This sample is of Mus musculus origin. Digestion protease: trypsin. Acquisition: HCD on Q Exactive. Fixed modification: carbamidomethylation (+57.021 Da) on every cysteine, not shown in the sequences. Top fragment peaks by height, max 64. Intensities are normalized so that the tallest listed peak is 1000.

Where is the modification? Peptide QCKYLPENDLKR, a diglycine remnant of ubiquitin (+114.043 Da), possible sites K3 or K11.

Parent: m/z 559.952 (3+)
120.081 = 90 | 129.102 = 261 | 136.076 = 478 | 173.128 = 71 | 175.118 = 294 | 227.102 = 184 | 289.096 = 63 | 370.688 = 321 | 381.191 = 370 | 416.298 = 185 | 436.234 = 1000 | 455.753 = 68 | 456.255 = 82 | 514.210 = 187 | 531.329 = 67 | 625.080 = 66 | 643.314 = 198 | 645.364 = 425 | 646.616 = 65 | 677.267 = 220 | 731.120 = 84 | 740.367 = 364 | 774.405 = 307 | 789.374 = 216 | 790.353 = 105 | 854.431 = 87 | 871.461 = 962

Ion(s) y7^2 at 436.234, y6 at 774.405 and y7 at 871.461: match for K3, no match for K11. The modification is placed on K3, which gives QCK[GG]YLPENDLKR.

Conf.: secure
Assignments: 175.118 -> y1 | 416.298 -> y3 | 531.329 -> y4 | 645.364 -> y5 | 774.405 -> y6 | 871.461 -> y7 | 436.234 -> y7^2 | 289.096 -> b2 | 854.431 -> y7-NH3 | 514.210 -> b3-NH3 | 677.267 -> b4-NH3 | 789.374 -> b5-H2O | 790.353 -> b5-NH3 | 227.102 -> internal-PE | 136.076 -> Imm-Y